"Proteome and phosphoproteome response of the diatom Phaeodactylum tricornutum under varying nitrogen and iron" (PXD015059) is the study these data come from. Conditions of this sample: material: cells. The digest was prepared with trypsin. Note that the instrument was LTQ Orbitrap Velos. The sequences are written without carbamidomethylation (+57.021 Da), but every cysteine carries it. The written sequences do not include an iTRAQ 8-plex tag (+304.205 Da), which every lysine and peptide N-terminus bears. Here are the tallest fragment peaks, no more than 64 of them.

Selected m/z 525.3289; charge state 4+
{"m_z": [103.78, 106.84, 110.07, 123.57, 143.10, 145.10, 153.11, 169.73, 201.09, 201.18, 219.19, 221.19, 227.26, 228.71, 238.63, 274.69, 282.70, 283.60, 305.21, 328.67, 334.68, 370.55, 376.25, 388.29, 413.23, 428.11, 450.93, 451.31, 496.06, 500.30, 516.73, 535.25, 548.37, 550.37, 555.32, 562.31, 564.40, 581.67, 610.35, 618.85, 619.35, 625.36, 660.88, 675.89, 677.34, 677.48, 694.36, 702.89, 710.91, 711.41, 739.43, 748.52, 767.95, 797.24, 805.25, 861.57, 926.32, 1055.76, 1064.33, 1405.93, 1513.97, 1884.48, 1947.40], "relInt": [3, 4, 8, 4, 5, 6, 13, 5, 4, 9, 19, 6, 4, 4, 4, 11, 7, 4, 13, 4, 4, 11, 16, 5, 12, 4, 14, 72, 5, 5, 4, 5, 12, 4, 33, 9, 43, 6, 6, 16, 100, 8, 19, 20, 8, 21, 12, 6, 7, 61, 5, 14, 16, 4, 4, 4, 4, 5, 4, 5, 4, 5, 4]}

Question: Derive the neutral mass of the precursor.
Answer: The neutral mass is 2097.286 Da, from (m/z − 1.00728) × 4.

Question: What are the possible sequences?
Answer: AADDKQLAILK 99%

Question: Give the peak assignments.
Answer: 619.35 b6++; 451.31 y1; 711.41 b8++; 564.40 y2; 555.32 b5++; 677.48 y3; 675.89 b7++; 767.95 b9++; 376.25 b1; 748.52 y4; 305.21 cleaved tag; 562.31 b3; 677.34 b4; 282.70 y2++; 702.89 b8-NH3++; 610.35 b6-H2O++

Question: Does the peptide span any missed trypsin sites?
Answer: 1 found, after K5.

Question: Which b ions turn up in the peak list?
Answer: b1, b3, b4, b5, b6, b7, b8 and b9.